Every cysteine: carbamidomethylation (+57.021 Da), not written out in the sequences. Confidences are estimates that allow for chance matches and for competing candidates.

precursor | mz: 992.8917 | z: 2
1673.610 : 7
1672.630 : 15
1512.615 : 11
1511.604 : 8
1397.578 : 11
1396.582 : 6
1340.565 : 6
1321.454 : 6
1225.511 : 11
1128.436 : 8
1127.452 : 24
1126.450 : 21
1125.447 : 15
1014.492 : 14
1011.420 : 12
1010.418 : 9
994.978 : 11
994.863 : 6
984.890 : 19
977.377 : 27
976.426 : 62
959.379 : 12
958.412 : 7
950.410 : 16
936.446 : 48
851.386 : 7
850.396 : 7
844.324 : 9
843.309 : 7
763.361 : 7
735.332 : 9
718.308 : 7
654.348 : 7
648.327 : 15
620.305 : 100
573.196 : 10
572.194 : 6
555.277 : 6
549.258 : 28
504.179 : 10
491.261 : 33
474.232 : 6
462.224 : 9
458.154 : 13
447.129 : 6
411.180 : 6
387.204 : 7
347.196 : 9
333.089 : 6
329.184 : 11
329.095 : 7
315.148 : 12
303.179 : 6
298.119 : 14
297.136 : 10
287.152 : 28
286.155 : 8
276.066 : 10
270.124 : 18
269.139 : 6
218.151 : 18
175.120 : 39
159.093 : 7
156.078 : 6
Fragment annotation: Imm-W = 159.093 | y2 = 218.151 | a2 = 287.152 | b2-H2O = 297.136 | b2-NH3 = 298.119 | b2 = 315.148 | y3-H2O = 329.184 | internal-CDG = 333.089 | y3 = 347.196 | b3-NH3 = 458.154 | y4 = 462.224 | y5 = 549.258 | b4-H2O = 572.194 | y6 = 648.327 | y7 = 763.361 | b7-NH3 = 843.309 | y9 = 1010.418 | y9 iso1 = 1011.420 | y10 = 1125.447
Match: QWCDGNVDCSDVSDEAK
ID confidence: very high, 99%
Modifications: only the fixed ones
Calculated mass: 1983.7575 Da
Precursor error: +5.7 ppm
Intensity explained: 26%
Cleavages seen: 9 of 16
Order not fixed by the main ion series: Q1-W2, C3-V7, C9-S10, A16-K17

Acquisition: Organism: Bombyx mori. Proteolysis was carried out with trypsin. Mass spectrometer: Orbitrap Exploris 480. Fragmentation method: HCD.